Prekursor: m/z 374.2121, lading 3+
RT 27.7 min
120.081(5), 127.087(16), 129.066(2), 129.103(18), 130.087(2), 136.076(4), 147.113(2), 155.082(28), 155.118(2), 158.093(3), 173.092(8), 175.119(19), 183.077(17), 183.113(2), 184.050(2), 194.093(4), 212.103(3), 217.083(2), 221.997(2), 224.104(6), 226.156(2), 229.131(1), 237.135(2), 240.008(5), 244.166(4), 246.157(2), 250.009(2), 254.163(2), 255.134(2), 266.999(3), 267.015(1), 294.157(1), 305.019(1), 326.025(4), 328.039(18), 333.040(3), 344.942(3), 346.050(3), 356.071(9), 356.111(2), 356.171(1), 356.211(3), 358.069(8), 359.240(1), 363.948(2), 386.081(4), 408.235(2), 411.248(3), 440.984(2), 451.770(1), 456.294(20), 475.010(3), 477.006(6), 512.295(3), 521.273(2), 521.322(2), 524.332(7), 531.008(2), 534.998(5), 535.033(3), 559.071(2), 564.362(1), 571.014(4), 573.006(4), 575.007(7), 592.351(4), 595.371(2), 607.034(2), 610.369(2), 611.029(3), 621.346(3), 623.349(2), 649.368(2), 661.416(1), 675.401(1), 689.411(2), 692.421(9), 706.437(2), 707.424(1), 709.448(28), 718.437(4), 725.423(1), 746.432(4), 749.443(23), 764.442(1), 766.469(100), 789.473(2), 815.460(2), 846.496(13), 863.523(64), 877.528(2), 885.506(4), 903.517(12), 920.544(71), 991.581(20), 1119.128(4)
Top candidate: EAGPGPRPLAR, secure
Modifications: none
Chemical formula: C48H81N17O14
Theoretical neutral mass: 1119.6149 Da
Precursor error: -0.4 ppm
Backbone bonds with an ion: 9 of 10
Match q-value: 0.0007
Taxon: Homo sapiens
Residues the ladder does not order: P6-R7
Explained peaks: 127.087 -> int. GP-CO, 129.066 -> int. AG, 155.082 -> int. GP, 158.093 -> y1-NH3, 173.092 -> a2, 175.119 -> y1, 183.077 -> b2-H2O, 212.103 -> int. GPG, 229.131 -> y2-NH3, 246.157 -> y2, 254.163 -> int. PR, 359.240 -> y3, 408.235 -> int. PGPR, 456.294 -> y4, 595.371 -> y5-NH3, 692.421 -> y6-NH3, 709.448 -> y6, 749.443 -> y7-NH3, 766.469 -> y7, 846.496 -> y8-NH3, 863.523 -> y8, 903.517 -> y9-NH3, 920.544 -> y9, 991.581 -> y10

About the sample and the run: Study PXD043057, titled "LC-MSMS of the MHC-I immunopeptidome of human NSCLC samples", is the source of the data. The sample was obtained from Homo sapiens. Recorded for this sample: material: lung tumor tissue; clinical group: non-small cell lung carcinoma; extract: MHC class I immunoprecipitation (W6/32), eluted peptides. Digestion: none; peptides measured without protease treatment. Spectra from orbitrap.